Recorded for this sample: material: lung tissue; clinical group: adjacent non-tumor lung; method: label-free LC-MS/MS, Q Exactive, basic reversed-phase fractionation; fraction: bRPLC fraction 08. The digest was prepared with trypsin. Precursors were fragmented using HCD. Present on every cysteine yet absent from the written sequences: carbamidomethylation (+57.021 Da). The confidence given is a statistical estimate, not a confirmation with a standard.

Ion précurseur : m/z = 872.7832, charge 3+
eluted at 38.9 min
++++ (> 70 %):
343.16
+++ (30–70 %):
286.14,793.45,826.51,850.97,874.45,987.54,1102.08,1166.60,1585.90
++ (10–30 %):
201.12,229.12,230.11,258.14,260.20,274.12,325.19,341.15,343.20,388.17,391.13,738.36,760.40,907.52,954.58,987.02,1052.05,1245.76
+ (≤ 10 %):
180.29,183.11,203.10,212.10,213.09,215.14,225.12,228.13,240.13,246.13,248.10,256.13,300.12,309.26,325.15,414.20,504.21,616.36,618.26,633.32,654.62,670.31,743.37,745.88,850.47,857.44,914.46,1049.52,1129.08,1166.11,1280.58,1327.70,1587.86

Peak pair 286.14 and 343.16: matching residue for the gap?
Gap of 57.02 observed, consistent with residue mass 57.02 for glycine (G).

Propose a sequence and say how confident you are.
  [Carbamyl]-ELGATECINPQDYKKPIQEVLK, 0.99

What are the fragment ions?
m/z 201.12: EV-CO internal
m/z 212.10: NP internal
m/z 228.13: IN internal
m/z 229.12: EV internal
m/z 230.11: GAT internal
m/z 246.13: CI-CO internal
m/z 258.14: a(2)
m/z 260.20: y(2)
m/z 274.12: CI internal
m/z 286.14: b(2)
m/z 325.15: b(3)-H2O
m/z 325.19: INP internal
m/z 341.15: PQD internal
m/z 343.16: b(3)
m/z 343.20: LGAT internal
m/z 388.17: CIN internal
m/z 391.13: TEC internal
m/z 414.20: b(4)
m/z 504.21: PQDY internal
m/z 616.36: y(5)
m/z 760.40: PQDYKK internal
m/z 793.45: y(13)²⁺
m/z 826.51: y(7)
m/z 850.47: y(14)²⁺
m/z 987.02: y(16)²⁺
m/z 1102.08: y(18)²⁺
m/z 1129.08: y(19)-NH3²⁺
m/z 1166.11: y(20)²⁺
m/z 1245.76: y(10)
m/z 1585.90: y(13)